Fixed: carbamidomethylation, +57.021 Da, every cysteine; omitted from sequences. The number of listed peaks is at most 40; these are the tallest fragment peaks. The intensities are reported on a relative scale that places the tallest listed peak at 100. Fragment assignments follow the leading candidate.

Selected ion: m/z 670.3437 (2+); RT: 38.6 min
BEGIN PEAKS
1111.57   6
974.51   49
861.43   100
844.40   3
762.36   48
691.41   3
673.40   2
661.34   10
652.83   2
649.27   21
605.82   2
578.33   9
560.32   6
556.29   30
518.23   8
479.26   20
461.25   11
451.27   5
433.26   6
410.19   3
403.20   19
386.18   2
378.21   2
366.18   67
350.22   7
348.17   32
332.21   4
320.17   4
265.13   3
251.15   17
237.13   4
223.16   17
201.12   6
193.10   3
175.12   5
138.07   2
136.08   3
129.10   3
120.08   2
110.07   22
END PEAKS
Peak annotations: 175.12 [y1], 403.20 [y3], 518.23 [y4], 649.27 [y5], 762.36 [y6], 861.43 [y7], 974.51 [y8], 1111.57 [y9], 556.29 [y9²⁺], 605.82 [y10²⁺], 366.18 [b3], 479.26 [b4], 578.33 [b5], 691.41 [b6], 386.18 [y3-NH3], 844.40 [y7-NH3], 348.17 [b3-H2O], 461.25 [b4-H2O], 560.32 [b5-H2O], 673.40 [b6-H2O], 201.12 [a2], 451.27 [a4], 661.34 [p-H2O²⁺], 223.16 [HI-CO internal], 237.13 [VH internal], 251.15 [HI internal], 350.22 [VHI internal], 110.07 [Imm-H]
ID: EVHIVLMDNNR
Conf.: high, 99%
Alternative assignments: n/a
Molecular formula: C56H94N18O18S | Intensity explained: 93% | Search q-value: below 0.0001 | Species: Sulfurospirillum multivorans | Measured neutral mass: 1338.673 Da

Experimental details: The study's record names Sulfurospirillum multivorans and Sulfurospirillum cavolei NBRC 109482. The sample: material: cells; extract: crude extract, short SDS gel cleanup. The digestion used trypsin. Fragmentation: HCD; instrument: Orbitrap Fusion.